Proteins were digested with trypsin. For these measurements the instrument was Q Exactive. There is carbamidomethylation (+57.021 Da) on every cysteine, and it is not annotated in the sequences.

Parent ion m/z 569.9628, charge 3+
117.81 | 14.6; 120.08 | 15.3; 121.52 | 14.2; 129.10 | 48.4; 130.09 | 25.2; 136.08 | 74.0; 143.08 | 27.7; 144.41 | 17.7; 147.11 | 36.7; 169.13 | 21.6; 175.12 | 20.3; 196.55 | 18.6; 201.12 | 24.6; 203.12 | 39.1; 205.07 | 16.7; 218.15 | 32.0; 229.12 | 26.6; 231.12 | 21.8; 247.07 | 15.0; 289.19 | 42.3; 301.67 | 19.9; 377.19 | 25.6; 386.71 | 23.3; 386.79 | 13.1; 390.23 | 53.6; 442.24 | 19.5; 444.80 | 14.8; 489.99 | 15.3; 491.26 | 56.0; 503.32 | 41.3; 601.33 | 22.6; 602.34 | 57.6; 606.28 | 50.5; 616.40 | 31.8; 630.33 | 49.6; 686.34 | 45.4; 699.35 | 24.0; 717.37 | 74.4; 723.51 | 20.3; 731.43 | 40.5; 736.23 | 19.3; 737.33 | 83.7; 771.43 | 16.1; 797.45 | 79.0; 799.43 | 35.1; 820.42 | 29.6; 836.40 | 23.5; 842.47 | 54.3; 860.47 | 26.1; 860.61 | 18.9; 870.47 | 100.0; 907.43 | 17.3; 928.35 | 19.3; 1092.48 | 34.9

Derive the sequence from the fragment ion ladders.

The precursor, m/z 569.9628 with charge state 3+, has neutral mass 1706.867 Da.

y-ion ladder, read starting at the C-terminus, from H2O plus a proton (19.018):
y1 147.11: +128.09 = K
y2 218.15: +71.04 = A
y3 289.19: +71.04 = A
y4 390.23: +101.04 = T
y5 503.32: +113.09 = L/I
y6 616.40: +113.08 = L/I
y7 731.43: +115.03 = D
y8 860.47: +129.04 = E
Between the last y ion and the whole peptide (MH+): 847.40 = a gap of unknown composition

With a proton (1.007) as the starting point, the b ladder from the N-terminus reads:
b(n) 377.19: +376.18 = a gap of unknown composition
b(n) 630.33: +253.14 = tentatively P + R, order unknown
b(n) 717.37: +87.04 = S
b(n) 1092.48: +375.11 = a gap of unknown composition

Joining the ladders at b 717.37 and y 860.47: 131.04 = M

From these steps alone: (376.18 Da)(253.14 Da)SMEDLLTAAK. Each L may be isoleucine.

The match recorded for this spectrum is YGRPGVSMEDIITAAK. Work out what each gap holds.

YGR accounts for the 376.18 gap (calc. 376.186).
PGV accounts for the 253.14 gap (calc. 253.143).
The peptide's calculated mass is 1706.866 Da.

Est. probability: 99%
Assignments: 129.10 (y1-H2O+) | 130.09 (y1-NH3+) | 136.08 (Imm-Y) | 147.11 (y1+) | 201.12 (y2-NH3+) | 218.15 (y2+) | 289.19 (y3+) | 377.19 (b3+) | 390.23 (y4+) | 503.32 (y5+) | 602.34 (a6+) | 616.40 (y6+) | 630.33 (b6+) | 699.35 (b7-H2O+) | 717.37 (b7+) | 731.43 (y7+) | 860.47 (y8+) | 1092.48 (b10+)